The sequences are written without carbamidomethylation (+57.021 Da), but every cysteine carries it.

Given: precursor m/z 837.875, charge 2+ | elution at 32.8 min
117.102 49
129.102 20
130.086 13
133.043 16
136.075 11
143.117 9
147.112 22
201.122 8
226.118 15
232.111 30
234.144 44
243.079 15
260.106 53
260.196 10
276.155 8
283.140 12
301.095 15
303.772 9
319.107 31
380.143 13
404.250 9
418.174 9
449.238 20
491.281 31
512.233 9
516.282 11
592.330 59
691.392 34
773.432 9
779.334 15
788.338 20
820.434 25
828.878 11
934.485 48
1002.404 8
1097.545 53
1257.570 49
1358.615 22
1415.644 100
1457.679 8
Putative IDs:
  VCGTCYNEVTSGSIK, 99%
Modified residues: only the fixed ones; Molecular formula: C68H111N19O26S2; Calculated monoisotopic mass: 1673.7389 Da; Protein match: Early endosome antigen 1-like (LOC116303071, A0A6P8IPU7); Location: 408-422
Assignments:
129.102: y1-H2O
130.086: y1-NH3
133.043: imm C(cam)
136.075: imm Y
147.112: y1
201.122: int(VT)
232.111: a2
260.106: b2
260.196: y2
301.095: int(CGT-H2O)
319.107: int(CGT)
404.250: y4
418.174: b4
491.281: y5
592.330: y6
691.392: y7
779.334: y14-H2O++
788.338: y14++
820.434: y8
828.878: precursor-H2O++
934.485: y9
1097.545: y10
1257.570: y11
1358.615: y12
1415.644: y13

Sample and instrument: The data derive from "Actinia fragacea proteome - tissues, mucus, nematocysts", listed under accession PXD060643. Source organism: Actinia fragacea. The sample: material: nematocysts; extract: SDT buffer protein extract, trypsin digest. Digest: trypsin. Instrument: Q Exactive HF.